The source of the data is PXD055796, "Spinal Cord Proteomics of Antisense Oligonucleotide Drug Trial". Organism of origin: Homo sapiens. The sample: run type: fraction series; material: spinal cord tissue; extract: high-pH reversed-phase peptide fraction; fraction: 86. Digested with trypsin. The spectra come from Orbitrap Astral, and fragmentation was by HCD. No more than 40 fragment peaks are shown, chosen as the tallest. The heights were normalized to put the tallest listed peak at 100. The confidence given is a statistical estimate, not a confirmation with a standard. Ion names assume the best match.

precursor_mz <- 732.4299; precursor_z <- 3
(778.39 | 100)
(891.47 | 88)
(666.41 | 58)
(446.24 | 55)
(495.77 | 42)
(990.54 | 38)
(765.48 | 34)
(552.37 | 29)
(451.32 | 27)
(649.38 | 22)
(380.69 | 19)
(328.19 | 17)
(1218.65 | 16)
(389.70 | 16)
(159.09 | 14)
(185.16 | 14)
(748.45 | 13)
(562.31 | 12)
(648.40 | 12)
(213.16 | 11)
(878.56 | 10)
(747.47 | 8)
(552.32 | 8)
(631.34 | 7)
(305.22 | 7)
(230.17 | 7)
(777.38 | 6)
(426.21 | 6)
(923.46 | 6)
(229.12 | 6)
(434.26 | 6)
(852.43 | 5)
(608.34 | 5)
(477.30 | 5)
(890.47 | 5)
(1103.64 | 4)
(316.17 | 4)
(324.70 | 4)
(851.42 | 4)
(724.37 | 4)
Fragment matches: 451.32 is y1; 552.37 is y2; 666.41 is y3; 765.48 is y4; 878.56 is y5; 434.26 is b1; 562.31 is b3; 778.39 is b5; 891.47 is b6; 990.54 is b7; 1103.64 is b8; 1218.65 is b9; 648.40 is y3-H2O; 649.38 is y3-NH3; 324.70 is y3-H2O 2+; 747.47 is y4-H2O; 748.45 is y4-NH3; 631.34 is b4-H2O; 185.16 is internal LV-CO; 213.16 is internal LV; 229.12 is internal ID; 328.19 is internal VID; 305.22 is tag ion
Top candidate: (+304.21)-EGASELVIDVIVNTK(+304.21) (secure)
PTMs: a TMTpro tag on the N-terminus and a TMTpro tag on K15
Molecular formula: C85[13C]14H169N19[15N]4O31
Monoisotopic mass: 2194.2706 Da
Mass error: -1.2 ppm
Intensity explained: 72%
Bond coverage: 12 of 14
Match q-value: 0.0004
Protein: Inositol 1,4,5-trisphosphate-gated calcium channel ITPR2 (ITPR2, Q14571)
Residues: 1752-1766
Order not shown by the fragments: G2-A3, S4-E5